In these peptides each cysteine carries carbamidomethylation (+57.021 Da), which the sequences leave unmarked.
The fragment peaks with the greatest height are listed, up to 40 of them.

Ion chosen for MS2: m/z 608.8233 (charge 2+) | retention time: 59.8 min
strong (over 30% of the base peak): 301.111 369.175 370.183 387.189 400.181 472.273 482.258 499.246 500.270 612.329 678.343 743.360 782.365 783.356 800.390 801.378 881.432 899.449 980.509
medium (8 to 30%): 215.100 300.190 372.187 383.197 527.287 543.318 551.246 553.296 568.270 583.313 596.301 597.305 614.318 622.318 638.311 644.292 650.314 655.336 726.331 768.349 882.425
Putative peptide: GVETIANDVVSL, 85%
Elemental formula: C52H89N13O20
Calculated monoisotopic mass: 1215.6347 Da
Error: -2.2 ppm
Bonds covered: 4 of 11
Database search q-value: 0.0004
Taxon: Homo sapiens
Specificity: one end was not made by the enzyme
What each peak is:
mz,ion
387.189,b4
500.270,b5
800.390,b8
899.449,b9
300.190,y3-H2O
369.175,b4-H2O
482.258,b5-H2O
553.296,b6-H2O
782.365,b8-H2O
783.356,b8-NH3
881.432,b9-H2O
882.425,b9-NH3
980.509,b10-H2O
472.273,a5
400.181,int. ANDV

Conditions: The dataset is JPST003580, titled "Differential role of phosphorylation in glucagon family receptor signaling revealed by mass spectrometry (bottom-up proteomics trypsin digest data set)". This sample is of Homo sapiens origin. Sample conditions: strain: FreeStyle 293-F; material: cells; treatment: glucagon (1-29); dose: 1 µM; time: 10 min. Digest: trypsin.